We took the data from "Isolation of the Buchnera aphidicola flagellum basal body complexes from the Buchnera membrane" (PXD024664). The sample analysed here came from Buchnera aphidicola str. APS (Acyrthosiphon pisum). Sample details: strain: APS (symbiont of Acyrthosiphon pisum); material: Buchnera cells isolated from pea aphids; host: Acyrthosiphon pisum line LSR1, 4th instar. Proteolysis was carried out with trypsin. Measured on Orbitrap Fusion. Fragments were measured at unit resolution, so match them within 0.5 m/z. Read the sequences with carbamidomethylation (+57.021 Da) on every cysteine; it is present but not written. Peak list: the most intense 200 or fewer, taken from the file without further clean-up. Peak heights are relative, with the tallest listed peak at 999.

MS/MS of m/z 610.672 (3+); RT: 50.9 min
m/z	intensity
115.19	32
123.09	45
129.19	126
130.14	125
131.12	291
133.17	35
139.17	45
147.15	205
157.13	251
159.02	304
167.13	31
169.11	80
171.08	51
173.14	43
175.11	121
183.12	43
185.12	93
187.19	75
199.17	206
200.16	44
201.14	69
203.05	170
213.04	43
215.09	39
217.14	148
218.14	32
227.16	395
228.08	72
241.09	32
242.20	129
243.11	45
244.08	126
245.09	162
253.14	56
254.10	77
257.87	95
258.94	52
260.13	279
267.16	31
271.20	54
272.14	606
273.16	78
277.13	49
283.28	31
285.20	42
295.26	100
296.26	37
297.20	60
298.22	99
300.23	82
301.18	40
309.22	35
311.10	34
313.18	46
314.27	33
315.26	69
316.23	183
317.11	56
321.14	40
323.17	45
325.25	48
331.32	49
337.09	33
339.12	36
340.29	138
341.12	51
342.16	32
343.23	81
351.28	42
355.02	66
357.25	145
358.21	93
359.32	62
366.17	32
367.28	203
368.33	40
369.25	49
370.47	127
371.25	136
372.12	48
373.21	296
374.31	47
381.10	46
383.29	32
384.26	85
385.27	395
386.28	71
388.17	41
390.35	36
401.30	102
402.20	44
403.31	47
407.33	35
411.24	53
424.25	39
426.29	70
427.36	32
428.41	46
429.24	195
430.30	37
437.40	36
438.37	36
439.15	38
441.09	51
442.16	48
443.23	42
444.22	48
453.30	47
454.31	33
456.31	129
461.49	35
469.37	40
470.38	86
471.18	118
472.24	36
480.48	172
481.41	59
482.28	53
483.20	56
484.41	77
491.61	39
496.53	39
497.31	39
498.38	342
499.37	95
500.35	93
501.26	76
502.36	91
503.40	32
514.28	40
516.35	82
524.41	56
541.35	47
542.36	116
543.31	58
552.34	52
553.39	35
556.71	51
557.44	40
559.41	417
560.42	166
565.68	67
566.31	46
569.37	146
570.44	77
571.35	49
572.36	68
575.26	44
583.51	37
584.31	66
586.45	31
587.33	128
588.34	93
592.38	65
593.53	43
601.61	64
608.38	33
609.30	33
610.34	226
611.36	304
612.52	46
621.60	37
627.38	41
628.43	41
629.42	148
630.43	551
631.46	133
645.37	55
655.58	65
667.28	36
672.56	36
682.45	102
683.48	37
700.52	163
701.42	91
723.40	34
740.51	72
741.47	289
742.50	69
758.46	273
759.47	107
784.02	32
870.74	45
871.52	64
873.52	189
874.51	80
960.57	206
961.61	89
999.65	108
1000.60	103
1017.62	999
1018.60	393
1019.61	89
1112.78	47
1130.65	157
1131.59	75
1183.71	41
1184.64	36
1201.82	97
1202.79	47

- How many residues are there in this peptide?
  Residues: 18.

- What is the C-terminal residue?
  Residue: lysine (K).

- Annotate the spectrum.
  y10 1017.62
b3 272.14
y6 630.43
y5 559.41
b4 385.27
y10 13C 1018.60
b5 498.38
b2 159.02
y3 373.21
a2 131.12
y7-NH3 741.47
y2 260.13
y7 758.46
y9 960.57
y1 147.15
b4-H2O 367.28
y8 873.52
y5 13C 560.42
b7 700.52
y11 1130.65
b6 629.42
a4 357.25
y6 13C 631.46
y2-H2O 242.20
y5-NH3 542.36
y7 13C 759.47
b7-H2O 682.45
y12 1201.82
b5 13C 499.37
y4 502.36
b7 13C 701.42
y9 13C 961.61
a5 or b10-H2O 2+ 470.38
y8 13C 874.51
y11 13C 1131.59
b4 13C 386.28
y7-NH3 13C 742.50
y12 13C 1202.79
y3 13C 374.31
b4-H2O 13C 368.33
b7-H2O 13C 683.48
y4 13C 503.40

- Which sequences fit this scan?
  SALLLMAIGSDQAGEILK [very strong]

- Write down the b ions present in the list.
  b2, b3, b4, b5, b6 and b7.

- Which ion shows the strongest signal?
  The ion observed at m/z 1017.62 is y10. It represents the last 10 residues (GSDQAGEILK), charge 1+.

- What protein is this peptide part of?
  Flagellar motor switch protein FliG (fliG, P57176), residues 9 to 26.